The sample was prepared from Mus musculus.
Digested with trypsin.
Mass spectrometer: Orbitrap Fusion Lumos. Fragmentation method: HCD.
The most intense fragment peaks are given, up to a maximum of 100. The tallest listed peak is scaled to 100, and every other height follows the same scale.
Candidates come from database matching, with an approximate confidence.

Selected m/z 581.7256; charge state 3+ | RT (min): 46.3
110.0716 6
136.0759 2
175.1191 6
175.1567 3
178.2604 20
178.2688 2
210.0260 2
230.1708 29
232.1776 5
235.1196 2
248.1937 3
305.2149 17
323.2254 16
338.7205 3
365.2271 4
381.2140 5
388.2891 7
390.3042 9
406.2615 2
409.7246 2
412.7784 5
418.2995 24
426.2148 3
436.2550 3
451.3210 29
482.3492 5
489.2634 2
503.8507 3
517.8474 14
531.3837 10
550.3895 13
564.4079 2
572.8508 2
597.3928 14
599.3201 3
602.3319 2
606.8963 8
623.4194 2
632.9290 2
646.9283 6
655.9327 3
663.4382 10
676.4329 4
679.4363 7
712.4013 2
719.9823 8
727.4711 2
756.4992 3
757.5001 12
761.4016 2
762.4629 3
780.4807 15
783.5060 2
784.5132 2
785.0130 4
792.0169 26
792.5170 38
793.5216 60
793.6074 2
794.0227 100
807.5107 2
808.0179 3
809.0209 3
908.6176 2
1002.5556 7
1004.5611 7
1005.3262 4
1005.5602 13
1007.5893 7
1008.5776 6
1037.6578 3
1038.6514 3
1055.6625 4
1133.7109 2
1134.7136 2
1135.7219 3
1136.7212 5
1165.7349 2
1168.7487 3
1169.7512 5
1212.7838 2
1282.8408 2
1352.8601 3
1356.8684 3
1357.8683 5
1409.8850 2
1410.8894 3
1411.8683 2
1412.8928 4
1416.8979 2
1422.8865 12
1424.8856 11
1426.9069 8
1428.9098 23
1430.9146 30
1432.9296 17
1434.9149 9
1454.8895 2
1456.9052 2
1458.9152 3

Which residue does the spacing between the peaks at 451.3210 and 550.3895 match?
Gap of 99.0685 observed, consistent with residue mass 99.0684 for valine (V).

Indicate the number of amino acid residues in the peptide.
Residue count: 7.

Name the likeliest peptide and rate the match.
{"[+304.2071]-IIK[+304.2071]TEVK[+304.2071]": "99%"}

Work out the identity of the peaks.
451.3210 y1, 418.2995 b1, 305.2149 tag ion, 780.4807 y4, 597.3928 b5++, 550.3895 y2, 531.3837 b2, 663.4382 y6++, 390.3042 a1, 606.8963 y5++, 679.4363 y3, 646.9283 b6++, 482.3492 b3++, 762.4629 y4-H2O, 1212.7838 y5

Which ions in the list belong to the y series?
y1, y2, y3, y4, y5 and y6.

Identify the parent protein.
Large ribosomal subunit protein eL14 (Rpl14, Q9CR57), residues 122 to 128 (not unique: other genes encoding it, 1).

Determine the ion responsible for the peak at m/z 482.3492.
m/z 482.3492 is due to b3++, that is, the first 3 residues (IIK), charge 2+.